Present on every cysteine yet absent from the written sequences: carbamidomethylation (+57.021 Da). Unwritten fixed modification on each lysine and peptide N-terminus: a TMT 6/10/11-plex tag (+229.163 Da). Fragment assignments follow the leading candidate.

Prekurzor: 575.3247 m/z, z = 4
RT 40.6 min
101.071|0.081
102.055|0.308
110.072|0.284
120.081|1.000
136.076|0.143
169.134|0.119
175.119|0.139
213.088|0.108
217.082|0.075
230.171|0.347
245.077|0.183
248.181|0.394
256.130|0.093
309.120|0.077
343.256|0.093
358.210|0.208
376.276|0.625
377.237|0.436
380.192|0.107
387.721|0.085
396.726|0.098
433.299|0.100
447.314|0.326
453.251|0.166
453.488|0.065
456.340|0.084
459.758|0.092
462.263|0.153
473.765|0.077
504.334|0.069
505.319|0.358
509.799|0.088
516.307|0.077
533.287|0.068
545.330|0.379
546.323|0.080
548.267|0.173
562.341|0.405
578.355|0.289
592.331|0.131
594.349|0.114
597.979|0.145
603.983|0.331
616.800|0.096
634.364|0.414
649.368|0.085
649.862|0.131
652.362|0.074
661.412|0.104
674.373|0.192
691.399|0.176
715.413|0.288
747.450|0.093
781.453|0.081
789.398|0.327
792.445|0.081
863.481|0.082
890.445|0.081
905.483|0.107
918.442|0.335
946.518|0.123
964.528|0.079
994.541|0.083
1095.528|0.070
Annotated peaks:
  101.07 imm Q
  102.06 imm E
  110.07 imm H
  230.17 intact tag
  376.28 y1
  462.26 b7++
  505.32 y2
  509.80 b8-H2O++
  562.34 y3
  661.41 y4
Sequence: HLIGADSLIGSDTQVGEK
Confidence in the match: good
Mods: only the fixed ones | Formula: C94[13C]8H170N24[15N]2O33 | Theoretical neutral mass: 2297.2633 Da | Share of listed intensity explained: 23% | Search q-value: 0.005 | Species: Rattus norvegicus | Neutral mass: 2297.270 Da

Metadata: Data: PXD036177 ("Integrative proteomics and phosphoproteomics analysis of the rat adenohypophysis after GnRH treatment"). Species sampled: Rattus norvegicus. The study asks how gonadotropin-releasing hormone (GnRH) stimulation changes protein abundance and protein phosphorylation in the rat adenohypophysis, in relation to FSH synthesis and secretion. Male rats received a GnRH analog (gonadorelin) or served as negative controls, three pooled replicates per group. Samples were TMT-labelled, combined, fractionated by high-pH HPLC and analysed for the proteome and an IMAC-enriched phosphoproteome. Conditions of this sample: material: adenohypophysis; multiplexed conditions: negative control and GnRH (gonadorelin) treated. The protease used was trypsin. Precursors were fragmented using HCD; instrument: Q Exactive HF.